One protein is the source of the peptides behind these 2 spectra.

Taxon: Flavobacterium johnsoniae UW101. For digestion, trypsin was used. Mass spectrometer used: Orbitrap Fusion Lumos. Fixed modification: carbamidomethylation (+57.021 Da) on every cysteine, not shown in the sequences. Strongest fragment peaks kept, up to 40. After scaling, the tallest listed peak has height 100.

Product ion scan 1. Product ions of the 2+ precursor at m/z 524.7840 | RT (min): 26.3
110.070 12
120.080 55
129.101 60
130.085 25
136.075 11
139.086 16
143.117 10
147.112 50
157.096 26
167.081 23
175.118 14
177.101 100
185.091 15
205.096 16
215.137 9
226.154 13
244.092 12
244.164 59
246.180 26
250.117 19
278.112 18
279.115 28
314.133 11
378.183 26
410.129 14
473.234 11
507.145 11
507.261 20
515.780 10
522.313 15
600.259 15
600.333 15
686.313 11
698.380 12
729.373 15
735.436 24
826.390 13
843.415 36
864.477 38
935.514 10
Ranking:
1) [+42.0106]-AAEFKDVVK (prob. 85%)
What each peak is: 129.10 -> y1-H2O; 120.08 -> imm(F); 147.11 -> y1; 864.48 -> y7; 157.10 -> a2; 246.18 -> y2; 130.09 -> y1-NH3; 735.44 -> y6; 167.08 -> b2-H2O; 185.09 -> b2; 314.13 -> b3; 686.31 -> b6-H2O; 935.51 -> y8; 515.78 -> precursor-H2O++

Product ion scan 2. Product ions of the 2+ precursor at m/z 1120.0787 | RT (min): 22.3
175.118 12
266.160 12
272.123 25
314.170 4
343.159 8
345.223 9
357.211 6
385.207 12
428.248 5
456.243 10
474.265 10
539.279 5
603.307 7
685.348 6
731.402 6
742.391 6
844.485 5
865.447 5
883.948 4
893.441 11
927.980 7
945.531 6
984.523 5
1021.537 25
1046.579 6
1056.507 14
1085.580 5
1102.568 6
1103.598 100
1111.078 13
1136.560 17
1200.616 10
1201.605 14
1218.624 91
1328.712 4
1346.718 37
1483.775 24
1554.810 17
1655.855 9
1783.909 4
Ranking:
1) AAEIAQTAHKN[+0.9840]GTTLKEEAVR (prob. 99%)
What each peak is: 1103.60 -> y10; 1218.62 -> y11; 1346.72 -> y12; 272.12 -> b3; 1021.54 -> b10; 1483.78 -> y13; 1136.56 -> b11; 1554.81 -> y14; 1201.61 -> y11-NH3; 1111.08 -> precursor-H2O++; 175.12 -> y1; 266.16 -> internal HK; 385.21 -> b4; 893.44 -> b9; 1200.62 -> y11-H2O; 456.24 -> b5; 474.27 -> y4; 1655.86 -> y15; 345.22 -> y3; 927.98 -> y17++; 603.31 -> y5; 742.39 -> y13++; 685.35 -> b7; 357.21 -> a4; 1046.58 -> y9; 731.40 -> y6; 945.53 -> y8; 844.49 -> y7; 1085.58 -> y10-H2O; 865.45 -> a9; 428.25 -> a5; 984.52 -> y18++; 883.95 -> y16-NH3++; 314.17 -> internal AEI; 1328.71 -> y12-H2O; 1783.91 -> y16

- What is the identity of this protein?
  Fumarate hydratase class II (fumC, A5FAJ1).

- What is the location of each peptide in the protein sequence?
  AAEFKDVVK (176-184), AAEIAQTAHKNGTTLKEEAVR (422-442).

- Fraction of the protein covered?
  That is 30 of 461 residues, so 7%.